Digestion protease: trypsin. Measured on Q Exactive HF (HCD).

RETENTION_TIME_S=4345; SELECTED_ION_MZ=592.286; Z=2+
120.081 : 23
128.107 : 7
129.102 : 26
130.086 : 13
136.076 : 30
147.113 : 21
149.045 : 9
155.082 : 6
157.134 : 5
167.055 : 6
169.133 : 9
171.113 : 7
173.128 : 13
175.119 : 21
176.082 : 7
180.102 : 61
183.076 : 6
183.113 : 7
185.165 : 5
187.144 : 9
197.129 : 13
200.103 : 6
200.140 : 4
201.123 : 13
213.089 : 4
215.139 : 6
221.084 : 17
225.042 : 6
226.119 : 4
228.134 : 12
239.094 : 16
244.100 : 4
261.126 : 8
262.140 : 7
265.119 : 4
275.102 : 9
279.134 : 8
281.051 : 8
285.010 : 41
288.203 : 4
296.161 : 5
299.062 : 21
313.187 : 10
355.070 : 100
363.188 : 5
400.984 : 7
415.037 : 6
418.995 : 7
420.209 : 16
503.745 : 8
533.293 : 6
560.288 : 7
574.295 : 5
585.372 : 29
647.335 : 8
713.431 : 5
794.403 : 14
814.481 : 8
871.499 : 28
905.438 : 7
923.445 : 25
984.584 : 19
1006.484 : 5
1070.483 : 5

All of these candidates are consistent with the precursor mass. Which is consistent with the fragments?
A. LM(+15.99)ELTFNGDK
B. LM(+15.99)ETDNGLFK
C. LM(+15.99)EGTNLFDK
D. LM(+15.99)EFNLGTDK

D = LM(+15.99)EFNLGTDK.

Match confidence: 0.99
Interpreted peaks:
147.113  y1
262.140  y2
363.188  y3
420.209  y4
533.293  y5
647.335  y6
794.403  y7
923.445  y8
1070.483  y9
261.126  b2
129.102  y1-18
130.086  y1-17
905.438  y8-18
1006.484  y9-64
197.129  b2-64
560.288  precursor-64(2+)
120.081  imm(F)